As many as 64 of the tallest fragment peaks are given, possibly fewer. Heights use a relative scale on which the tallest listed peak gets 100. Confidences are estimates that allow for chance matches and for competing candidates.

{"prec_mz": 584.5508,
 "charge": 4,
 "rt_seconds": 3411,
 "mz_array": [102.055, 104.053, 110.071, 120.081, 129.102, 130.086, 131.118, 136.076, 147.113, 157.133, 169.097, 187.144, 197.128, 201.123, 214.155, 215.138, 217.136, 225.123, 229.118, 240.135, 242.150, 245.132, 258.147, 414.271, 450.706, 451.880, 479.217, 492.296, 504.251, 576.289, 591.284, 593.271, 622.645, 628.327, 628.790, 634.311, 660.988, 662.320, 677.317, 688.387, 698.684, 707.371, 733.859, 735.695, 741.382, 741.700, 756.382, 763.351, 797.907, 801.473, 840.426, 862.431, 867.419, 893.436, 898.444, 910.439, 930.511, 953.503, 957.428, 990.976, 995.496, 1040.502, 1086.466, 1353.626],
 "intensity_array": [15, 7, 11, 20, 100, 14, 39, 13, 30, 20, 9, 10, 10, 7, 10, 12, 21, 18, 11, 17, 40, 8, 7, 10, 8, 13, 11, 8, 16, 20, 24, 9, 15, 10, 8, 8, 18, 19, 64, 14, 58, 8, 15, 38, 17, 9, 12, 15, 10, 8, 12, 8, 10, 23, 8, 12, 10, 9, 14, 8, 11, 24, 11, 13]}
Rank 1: LQLDAAEKLPAVEGHEEQTEK (prob. 99%)
Modifications: none
Calculated monoisotopic mass: 2334.1703 Da
Mass error: +1.6 ppm
Share of listed intensity explained: 56%
Backbone bonds with an ion: 14 of 20
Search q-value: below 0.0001
Source protein: DUF3829 domain-containing protein (DWX27_17730, A0AAQ0LKL6)
Organism: Bacteroides intestinalis
Residues whose order the peaks leave open: L1-Q2, E16-E20
Peak assignments:
m/z 102.055: Imm-E
m/z 110.071: Imm-H
m/z 129.102: y1-H2O
m/z 130.086: y1-NH3
m/z 147.113: y1
m/z 169.097: PA internal
m/z 201.123: LD-CO internal
m/z 214.155: a2
m/z 225.123: b2-NH3
m/z 229.118: LD internal
m/z 242.150: b2
m/z 258.147: y2-H2O
m/z 450.706: y7²⁺
m/z 451.880: y12³⁺
m/z 479.217: y8²⁺
m/z 591.284: PAVEGH internal
m/z 593.271: y10²⁺
m/z 622.645: y17³⁺
m/z 628.790: y11²⁺
m/z 660.988: y18³⁺
m/z 677.317: y12²⁺
m/z 698.684: y19³⁺
m/z 733.859: y13²⁺
m/z 741.382: b7
m/z 763.351: y6
m/z 797.907: y14²⁺
m/z 862.431: y15²⁺
m/z 957.428: y8
m/z 990.976: y18²⁺
m/z 1086.466: y9
m/z 1353.626: y12

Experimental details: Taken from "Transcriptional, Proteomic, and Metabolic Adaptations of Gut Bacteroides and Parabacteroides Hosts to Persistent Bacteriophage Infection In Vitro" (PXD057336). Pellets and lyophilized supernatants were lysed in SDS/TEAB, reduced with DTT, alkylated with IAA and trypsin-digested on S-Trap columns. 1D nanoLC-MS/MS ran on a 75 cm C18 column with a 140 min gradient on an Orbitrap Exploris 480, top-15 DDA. The enzyme used for digestion was trypsin. Mass spectrometer: Orbitrap Exploris 480. Fragmentation method: HCD.